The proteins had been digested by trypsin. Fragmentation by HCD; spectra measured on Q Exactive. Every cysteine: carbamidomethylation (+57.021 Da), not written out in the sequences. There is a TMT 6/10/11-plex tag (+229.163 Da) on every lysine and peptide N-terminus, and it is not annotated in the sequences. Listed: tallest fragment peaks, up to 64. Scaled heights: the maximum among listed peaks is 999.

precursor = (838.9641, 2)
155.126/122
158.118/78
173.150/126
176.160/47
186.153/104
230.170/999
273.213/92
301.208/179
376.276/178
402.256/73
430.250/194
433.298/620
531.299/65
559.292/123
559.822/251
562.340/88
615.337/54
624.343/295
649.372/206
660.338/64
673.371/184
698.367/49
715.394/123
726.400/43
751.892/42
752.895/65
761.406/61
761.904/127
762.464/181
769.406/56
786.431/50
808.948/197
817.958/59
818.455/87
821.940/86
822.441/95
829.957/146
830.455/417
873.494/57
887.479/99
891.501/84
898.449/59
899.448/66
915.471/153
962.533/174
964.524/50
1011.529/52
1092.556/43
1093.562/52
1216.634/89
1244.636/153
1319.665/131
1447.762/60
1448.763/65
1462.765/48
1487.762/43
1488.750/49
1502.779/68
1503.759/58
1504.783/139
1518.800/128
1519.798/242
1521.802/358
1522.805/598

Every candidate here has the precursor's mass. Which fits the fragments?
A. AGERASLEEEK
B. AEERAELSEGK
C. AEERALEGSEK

B, sequence AEERAELSEGK.

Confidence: confident
Fragment assignments: y1 at 376.276, y2 at 433.298, y3 at 562.340, y4 at 649.372, y5 at 762.464, y6 at 891.501, y7 at 962.533, y8(2+) at 559.822, y9(2+) at 624.343, b1 at 301.208, b2 at 430.250, b3 at 559.292, b4 at 715.394, b5 at 786.431, b6 at 915.471, b9 at 1244.636, y6-H2O at 873.494, y9-H2O(2+) at 615.337, b4-NH3 at 698.367, b5-NH3 at 769.406, b6-NH3 at 898.449, b7-NH3 at 1011.529, a1 at 273.213, a2 at 402.256, a3 at 531.299, a6 at 887.479, a9 at 1216.634, parent-H2O(2+) at 829.957, parent-NH3(2+) at 830.455, whole tag at 230.170, b6-NH3 M+1 at 899.448